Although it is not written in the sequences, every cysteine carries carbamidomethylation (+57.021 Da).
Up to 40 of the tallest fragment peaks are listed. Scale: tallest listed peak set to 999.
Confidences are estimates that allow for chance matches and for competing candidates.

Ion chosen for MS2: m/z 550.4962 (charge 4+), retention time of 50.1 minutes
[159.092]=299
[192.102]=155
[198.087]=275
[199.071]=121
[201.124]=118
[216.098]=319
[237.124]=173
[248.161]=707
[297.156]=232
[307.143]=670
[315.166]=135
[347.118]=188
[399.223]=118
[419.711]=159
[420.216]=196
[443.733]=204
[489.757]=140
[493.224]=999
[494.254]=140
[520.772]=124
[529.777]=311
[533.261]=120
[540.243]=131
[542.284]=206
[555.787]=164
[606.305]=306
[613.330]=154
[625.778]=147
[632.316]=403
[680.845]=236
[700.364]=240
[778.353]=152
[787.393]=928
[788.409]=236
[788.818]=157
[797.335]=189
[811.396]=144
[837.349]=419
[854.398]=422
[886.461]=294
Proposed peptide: KKLESTNCCEGNGDIWCK
ID confidence: strong, 90%
Elemental formula: C89H143N27O32S3
Theoretical neutral mass: 2197.9555 Da
Explained intensity: 27%
Bonds covered: 5 of 17
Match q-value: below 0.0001
Organism: Nematostella vectensis
Order taken from the database: K1-E10, G11-N12, G13-D14, C17-K18
Fragment assignments: y3 493.224, y2 307.143, y4 606.305, immonium W 159.092, b14++ 797.335, b14-NH3++ 788.818, y6 778.353, b10++ 625.778

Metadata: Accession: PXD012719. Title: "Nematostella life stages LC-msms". Derived from Nematostella vectensis. Digestion enzyme: trypsin. Instrument: Q Exactive; fragmentation: HCD.